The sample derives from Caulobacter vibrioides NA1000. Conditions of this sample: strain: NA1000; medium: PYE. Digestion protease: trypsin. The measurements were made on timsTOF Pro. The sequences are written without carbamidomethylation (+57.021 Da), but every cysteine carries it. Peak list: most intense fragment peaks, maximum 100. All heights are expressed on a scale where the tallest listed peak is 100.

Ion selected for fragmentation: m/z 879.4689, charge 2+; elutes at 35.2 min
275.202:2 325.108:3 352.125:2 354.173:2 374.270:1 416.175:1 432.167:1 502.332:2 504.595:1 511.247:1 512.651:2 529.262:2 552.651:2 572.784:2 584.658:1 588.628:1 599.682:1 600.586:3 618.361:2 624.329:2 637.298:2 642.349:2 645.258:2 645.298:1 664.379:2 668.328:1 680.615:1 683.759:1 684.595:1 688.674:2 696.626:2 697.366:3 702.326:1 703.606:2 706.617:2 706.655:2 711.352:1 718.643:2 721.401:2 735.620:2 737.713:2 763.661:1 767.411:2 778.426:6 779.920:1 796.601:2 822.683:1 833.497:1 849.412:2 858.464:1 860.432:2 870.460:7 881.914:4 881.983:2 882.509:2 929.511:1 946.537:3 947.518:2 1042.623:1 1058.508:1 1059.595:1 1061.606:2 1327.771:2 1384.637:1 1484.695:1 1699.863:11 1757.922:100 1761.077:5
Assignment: TTGGDGPLLDLTDAGVKK
Confidence: likely, 65%
Measured neutral mass: 1756.923 Da
Ion assignments: [(275.202, "y2"), (374.270, "y3"), (502.332, "y5"), (946.537, "y9"), (1059.595, "y10"), (721.401, "y14++"), (778.426, "y16++"), (432.167, "b5"), (1384.637, "b15"), (929.511, "y9-NH3"), (870.460, "p-H2O++"), (1757.922, "p")]